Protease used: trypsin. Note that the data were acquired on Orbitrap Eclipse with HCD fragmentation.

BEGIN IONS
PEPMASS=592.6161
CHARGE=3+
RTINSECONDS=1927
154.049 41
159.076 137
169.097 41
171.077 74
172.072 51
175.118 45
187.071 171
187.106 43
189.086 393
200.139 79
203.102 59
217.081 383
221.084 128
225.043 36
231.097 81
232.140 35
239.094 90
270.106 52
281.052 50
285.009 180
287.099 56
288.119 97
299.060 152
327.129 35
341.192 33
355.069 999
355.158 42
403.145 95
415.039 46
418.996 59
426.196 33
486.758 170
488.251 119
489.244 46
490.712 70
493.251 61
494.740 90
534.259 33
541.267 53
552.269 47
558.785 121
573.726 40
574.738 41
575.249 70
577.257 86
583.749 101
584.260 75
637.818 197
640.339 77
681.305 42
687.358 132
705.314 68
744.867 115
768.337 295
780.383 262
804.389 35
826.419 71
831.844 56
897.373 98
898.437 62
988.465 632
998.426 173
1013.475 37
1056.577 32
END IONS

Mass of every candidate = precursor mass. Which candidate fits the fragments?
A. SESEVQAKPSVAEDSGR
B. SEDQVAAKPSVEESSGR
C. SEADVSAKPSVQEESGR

Option C, SEADVSAKPSVQEESGR. The counts of b and y ions that match are 5 for A, 5 for B and 15 for C.

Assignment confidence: very high, 99%
Marked peaks:
y1 +R	175.118
y2 +G	232.140
y5 +EES	577.257
y6 +Q	705.314
y7 +V	804.389
y9 +PS	988.465
y9(2+)	494.740
y10(2+) +K	558.785
y12(2+) +SA	637.818
y13(2+) +V	687.358
y14(2+) +D	744.867
y15(2+) +A	780.383
b2 +SE	217.081
b3 +A	288.119
b4 +D	403.145
b3-H2O	270.106
a2	189.086